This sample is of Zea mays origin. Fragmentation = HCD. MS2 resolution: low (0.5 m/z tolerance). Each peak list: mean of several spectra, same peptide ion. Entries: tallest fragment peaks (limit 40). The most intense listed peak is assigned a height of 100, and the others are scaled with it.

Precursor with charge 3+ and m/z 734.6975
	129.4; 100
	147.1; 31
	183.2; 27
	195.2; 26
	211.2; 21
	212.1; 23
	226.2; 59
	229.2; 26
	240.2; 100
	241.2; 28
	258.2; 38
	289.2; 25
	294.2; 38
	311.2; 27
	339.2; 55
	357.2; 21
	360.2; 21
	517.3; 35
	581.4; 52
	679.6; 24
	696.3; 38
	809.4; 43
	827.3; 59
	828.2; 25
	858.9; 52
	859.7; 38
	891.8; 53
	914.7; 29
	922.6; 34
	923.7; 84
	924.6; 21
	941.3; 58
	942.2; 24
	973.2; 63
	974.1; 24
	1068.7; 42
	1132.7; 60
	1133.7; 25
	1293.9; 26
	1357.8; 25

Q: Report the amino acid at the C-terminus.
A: Lysine [K].

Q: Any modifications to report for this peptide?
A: Yes, the peptide carries carbamidomethylation on C5 and oxidation on M18.

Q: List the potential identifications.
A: {"EQVEC(cam)QAPKPILLDTGEM(ox)K": "near certain, 99%"}

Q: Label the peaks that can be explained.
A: [(147.1, "y1"), (294.2, "y2"), (212.1, "y3²⁺"), (581.4, "y5"), (696.3, "y6"), (809.4, "y7"), (922.6, "y8"), (1132.7, "y10"), (1357.8, "y12"), (679.6, "y12²⁺"), (858.9, "y15²⁺"), (923.7, "y16²⁺"), (973.2, "y17²⁺"), (258.2, "b2"), (357.2, "b3"), (914.7, "y16-H2O²⁺"), (240.2, "b2-H2O"), (339.2, "b3-H2O"), (1133.7, "y10 isotope")]

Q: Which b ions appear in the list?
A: b2 and b3.

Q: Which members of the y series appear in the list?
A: y1, y2, y3, y5, y6, y7, y8, y10, y12, y15, y16 and y17.